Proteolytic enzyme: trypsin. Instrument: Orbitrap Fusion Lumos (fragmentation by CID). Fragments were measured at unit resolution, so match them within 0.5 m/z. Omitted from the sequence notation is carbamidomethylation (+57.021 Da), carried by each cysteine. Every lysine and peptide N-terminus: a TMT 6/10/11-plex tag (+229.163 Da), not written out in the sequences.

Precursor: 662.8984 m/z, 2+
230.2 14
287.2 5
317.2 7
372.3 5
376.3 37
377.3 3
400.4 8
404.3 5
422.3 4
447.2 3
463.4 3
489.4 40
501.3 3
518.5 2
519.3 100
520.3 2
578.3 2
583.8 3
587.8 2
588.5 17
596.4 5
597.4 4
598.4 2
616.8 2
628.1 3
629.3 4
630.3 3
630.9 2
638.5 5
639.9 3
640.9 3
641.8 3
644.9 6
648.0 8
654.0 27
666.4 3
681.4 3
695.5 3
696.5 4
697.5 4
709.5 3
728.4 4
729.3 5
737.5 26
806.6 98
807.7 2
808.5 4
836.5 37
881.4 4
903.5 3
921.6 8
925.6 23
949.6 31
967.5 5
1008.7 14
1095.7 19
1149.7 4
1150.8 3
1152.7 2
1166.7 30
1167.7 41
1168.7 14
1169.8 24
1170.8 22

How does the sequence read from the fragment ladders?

Neutral mass 1323.782 Da (precursor m/z 662.8984, 2+).

We read the y series from the C-terminus, starting from water plus a proton (19.018):
y2 489.4: +470.4 = a gap that fits K(+229.16) + L/I (order open)
y3 588.5: +99.1 = V
y5 806.6: +218.1 = a gap that fits A + F, or A + M(+15.99), or M + S (order open)
y6 921.6: +115.0 = D
y7 1008.7: +87.1 = S
Step from the last y ion to MH+: 316.1 = S with the terminal +229.16

b series from the N-terminal end, starting value H+ (1.007):
b1 317.2: +316.2 = S with the terminal +229.16
b2 404.3: +87.1 = S
b3 519.3: +115.0 = D
b4 666.4: +147.1 = F
b5 737.5: +71.1 = A
b6 836.5: +99.0 = V
b7 949.6: +113.1 = L/I
Interval from the last b ion to the full peptide (MH+ less H2O): 357.2 = K(+229.16)

The match is the peptide SSDFAVLK. Its calculated mass is 1323.780 Da. The masses do not tell L from I, so that choice is not read from the ladders.

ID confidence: confident
Assignments: 489.4 (y2) | 588.5 (y3) | 806.6 (y5) | 921.6 (y6) | 1008.7 (y7) | 317.2 (b1) | 404.3 (b2) | 519.3 (b3) | 666.4 (b4) | 737.5 (b5) | 836.5 (b6) | 949.6 (b7) | 903.5 (y6-H2O) | 501.3 (b3-H2O) | 709.5 (a5) | 808.5 (a6) | 376.3 (y1 or a2) | 654.0 (p-H2O++) | 520.3 (b3 13C) | 807.7 (y5 13C)